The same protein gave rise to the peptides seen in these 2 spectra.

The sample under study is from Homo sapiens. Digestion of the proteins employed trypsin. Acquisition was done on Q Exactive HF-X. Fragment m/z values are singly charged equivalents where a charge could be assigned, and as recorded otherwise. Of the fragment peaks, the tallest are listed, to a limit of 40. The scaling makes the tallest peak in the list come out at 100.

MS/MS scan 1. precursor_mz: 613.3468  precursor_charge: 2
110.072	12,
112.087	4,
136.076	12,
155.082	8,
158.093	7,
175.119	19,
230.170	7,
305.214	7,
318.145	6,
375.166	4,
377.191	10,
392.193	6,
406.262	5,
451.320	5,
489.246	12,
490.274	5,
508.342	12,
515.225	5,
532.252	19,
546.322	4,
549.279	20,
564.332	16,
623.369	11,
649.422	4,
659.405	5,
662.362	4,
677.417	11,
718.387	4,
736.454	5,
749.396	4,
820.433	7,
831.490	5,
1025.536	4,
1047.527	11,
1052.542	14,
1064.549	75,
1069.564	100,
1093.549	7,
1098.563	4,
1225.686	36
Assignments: 175.119 (y1 +R) | 549.279 (y5) | 662.362 (y6 +L) | 749.396 (y7 +S) | 820.433 (y8 +A) | 406.262 (b1 +[TMTpro]-T) | 564.332 (b3 +AS) | 677.417 (b4 +L) | 831.490 (b6 +PG) | 158.093 (y1-17) | 377.191 (y3-18) | 532.252 (y5-17) | 546.322 (b3-18) | 659.405 (b4-18) | 649.422 (a4) | 1225.686 (p) | 318.145 (int PGY) | 375.166 (int PGYG) | 112.087 (imm(R-17)) | 136.076 (imm(Y)) | 305.214 (whole tag)
Interpretation: [TMTpro]-TASLPGYGR
Confidence: confident
Alternatives: n/a

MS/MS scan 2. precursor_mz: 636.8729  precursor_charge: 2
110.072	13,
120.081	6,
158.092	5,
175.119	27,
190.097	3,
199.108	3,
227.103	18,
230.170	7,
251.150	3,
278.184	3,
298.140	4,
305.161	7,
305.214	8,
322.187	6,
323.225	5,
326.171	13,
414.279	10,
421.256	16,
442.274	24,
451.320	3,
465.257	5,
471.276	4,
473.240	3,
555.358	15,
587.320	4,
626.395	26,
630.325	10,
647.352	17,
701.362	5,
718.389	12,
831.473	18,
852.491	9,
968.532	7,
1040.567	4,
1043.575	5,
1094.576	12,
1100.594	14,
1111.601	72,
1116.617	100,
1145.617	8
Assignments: 175.119 (y1 +R) | 322.187 (y2 +F) | 421.256 (y3 +V) | 647.352 (y5 +PE) | 718.389 (y6 +A) | 831.473 (y7 +L) | 442.274 (b1 +[TMTpro]-H) | 555.358 (b2 +L) | 626.395 (b3 +A) | 852.491 (b5 +PE) | 158.092 (y1-17) | 305.161 (y2-17) | 630.325 (y5-17) | 701.362 (y6-17) | 414.279 (a1) | 199.108 (int PE-28) | 227.103 (int PE) | 298.140 (int APE) | 326.171 (int PEV) | 473.240 (int PEVF) | 110.072 (imm(H)) | 120.081 (imm(F)) | 305.214 (whole tag)
Interpretation: [TMTpro]-HLAPEVFR
Confidence: confident
Alternatives: n/a

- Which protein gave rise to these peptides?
  Actin-binding LIM protein 1 (ABLIM1, O14639).

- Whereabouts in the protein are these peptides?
  TASLPGYGR (653-661), HLAPEVFR (743-750).

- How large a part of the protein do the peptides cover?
  17 out of 778 residues (2%).